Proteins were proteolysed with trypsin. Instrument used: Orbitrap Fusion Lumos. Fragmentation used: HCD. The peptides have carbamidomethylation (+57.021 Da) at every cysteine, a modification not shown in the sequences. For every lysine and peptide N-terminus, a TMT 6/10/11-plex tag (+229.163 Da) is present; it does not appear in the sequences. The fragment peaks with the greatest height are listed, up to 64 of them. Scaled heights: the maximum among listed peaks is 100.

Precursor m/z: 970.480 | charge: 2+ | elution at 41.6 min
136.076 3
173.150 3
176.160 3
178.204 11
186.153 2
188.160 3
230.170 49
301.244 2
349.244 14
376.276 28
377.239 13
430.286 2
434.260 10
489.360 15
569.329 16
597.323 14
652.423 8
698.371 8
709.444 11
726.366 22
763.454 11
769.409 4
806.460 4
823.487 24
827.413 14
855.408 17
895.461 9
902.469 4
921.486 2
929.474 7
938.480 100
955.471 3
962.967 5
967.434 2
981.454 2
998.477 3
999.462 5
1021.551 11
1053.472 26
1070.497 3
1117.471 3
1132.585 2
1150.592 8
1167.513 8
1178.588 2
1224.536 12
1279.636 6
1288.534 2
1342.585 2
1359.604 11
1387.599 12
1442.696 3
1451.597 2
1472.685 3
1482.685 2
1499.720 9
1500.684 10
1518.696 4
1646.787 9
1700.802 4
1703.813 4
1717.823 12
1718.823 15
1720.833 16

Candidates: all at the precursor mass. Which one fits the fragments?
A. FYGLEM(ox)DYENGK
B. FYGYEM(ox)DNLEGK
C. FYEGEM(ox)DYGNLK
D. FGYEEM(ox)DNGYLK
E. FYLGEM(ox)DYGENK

FGYEEM(ox)DNGYLK, labeled D.

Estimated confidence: 0.99
Assignments: 938.480 precursor-CH4SO(2+), 230.170 whole tag, 376.276 y1, 1053.472 b7-CH4SO, 823.487 y5, 726.366 b4, 855.408 b5, 569.329 a3, 489.360 y2, 597.323 b3, 349.244 a1, 827.413 a5, 377.239 b1, 1387.599 b10-CH4SO, 1224.536 b9-CH4SO, 1021.551 y7-CH4SO, 709.444 y4, 434.260 b2, 1500.684 b11-CH4SO, 1499.720 y11-CH4SO, 698.371 a4, 1167.513 b8-CH4SO, 652.423 y3, 1150.592 y8-CH4SO, 1279.636 y9-CH4SO, 806.460 y5-NH3, 1442.696 y10-CH4SO, 136.076 imm. Y, 1117.471 b7, 1451.597 b10, 1288.534 b9, 921.486 y6-NH3